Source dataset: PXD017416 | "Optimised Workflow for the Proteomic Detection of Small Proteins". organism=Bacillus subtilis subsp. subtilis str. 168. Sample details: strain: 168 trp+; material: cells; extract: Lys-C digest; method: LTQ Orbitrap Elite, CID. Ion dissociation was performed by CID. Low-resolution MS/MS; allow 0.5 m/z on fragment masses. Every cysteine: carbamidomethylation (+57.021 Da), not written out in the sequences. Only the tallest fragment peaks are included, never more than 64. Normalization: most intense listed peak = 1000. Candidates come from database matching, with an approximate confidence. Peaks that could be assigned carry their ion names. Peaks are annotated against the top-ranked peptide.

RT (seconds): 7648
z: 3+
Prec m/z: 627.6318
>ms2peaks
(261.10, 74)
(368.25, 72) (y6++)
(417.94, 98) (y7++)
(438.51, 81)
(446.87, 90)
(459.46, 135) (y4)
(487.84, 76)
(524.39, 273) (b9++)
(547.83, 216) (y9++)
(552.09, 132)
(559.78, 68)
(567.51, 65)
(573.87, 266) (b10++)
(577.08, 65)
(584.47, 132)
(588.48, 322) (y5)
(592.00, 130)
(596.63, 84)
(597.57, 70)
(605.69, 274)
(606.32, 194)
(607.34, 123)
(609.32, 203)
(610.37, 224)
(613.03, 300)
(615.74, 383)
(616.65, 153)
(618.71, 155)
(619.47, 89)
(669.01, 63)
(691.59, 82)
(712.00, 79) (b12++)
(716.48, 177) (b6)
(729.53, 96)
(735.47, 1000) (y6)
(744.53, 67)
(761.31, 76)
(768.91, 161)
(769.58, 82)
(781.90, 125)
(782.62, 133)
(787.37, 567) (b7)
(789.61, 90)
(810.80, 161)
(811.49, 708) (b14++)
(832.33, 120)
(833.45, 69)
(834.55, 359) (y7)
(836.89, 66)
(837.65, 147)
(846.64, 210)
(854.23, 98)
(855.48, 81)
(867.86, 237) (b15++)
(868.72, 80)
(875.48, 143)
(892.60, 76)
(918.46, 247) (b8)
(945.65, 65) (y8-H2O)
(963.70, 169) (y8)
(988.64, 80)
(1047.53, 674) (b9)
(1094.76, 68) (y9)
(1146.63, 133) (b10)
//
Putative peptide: [Carbamyl]-ERTGNDAMEVFEQALK
How sure: leaning, 75%
Other candidates: something unlisted (doubtful, 25%)
Precursor neutral mass: 1879.874 Da